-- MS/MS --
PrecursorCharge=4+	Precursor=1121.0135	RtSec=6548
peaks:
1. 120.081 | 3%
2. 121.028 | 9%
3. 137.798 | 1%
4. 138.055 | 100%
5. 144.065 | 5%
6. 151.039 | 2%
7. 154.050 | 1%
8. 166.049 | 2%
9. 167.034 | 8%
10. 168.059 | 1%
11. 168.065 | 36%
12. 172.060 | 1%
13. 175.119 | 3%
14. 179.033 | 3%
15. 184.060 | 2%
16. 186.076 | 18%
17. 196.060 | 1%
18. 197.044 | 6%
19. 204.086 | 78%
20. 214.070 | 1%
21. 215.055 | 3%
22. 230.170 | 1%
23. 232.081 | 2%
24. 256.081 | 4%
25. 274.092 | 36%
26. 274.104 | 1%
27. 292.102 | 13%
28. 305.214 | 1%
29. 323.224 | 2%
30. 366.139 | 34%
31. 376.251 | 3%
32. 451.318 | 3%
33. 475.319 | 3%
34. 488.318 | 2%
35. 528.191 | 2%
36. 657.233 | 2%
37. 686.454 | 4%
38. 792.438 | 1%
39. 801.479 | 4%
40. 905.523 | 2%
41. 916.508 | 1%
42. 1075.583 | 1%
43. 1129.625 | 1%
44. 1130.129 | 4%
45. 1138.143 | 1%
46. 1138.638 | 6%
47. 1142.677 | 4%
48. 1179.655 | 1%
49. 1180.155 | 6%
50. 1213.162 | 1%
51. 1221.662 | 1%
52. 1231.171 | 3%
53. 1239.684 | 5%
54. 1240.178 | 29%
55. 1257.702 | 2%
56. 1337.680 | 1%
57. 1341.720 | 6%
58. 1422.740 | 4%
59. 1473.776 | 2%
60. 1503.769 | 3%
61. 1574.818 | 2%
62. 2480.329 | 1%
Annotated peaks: none
Sequence: no confident match
Neutral mass: 4480.025 Da

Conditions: The sample analysed here came from Homo sapiens. Proteins were proteolysed with trypsin. The spectra come from Orbitrap Exploris 480, and fragmentation was by HCD.